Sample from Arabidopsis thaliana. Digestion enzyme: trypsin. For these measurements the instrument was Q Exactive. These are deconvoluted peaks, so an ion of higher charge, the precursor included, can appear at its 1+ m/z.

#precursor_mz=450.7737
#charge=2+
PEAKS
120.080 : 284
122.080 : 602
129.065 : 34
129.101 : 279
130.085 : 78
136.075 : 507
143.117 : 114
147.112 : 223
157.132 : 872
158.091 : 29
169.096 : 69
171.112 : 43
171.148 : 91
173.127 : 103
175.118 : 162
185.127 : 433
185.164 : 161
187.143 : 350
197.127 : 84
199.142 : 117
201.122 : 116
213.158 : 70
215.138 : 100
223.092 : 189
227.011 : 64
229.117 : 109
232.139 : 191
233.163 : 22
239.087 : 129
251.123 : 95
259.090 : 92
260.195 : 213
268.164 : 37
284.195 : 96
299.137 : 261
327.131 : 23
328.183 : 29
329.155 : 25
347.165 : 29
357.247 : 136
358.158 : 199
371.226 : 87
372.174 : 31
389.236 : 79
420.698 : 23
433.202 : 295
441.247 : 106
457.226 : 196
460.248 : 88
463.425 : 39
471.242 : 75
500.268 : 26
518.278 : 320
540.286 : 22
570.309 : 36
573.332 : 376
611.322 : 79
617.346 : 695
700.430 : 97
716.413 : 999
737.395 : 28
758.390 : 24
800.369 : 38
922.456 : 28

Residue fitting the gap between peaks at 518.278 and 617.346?
Observed difference: 99.068. Matching residue: valine (V). Residue mass: 99.068.

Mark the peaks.
147.11 [y1 +K]; 260.20 [y2 +L]; 389.24 [y3 +E]; 518.28 [y4 +E]; 617.35 [y5 +V]; 716.41 [y6 +V]; 185.13 [b2 +AL]; 284.20 [b3 +V]; 129.10 [y1-H2O]; 130.09 [y1-NH3]; 371.23 [y3-H2O]; 500.27 [y4-H2O]; 157.13 [a2]; 328.18 [internal VVE]; 358.16 [internal VEE]; 372.17 [internal EEL]; 457.23 [internal VVEE]; 471.24 [internal VEEL]

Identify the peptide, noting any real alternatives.
ALVVEELK (prob. 99%)

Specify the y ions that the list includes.
y1, y2, y3, y4, y5 and y6.

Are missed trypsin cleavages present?
None.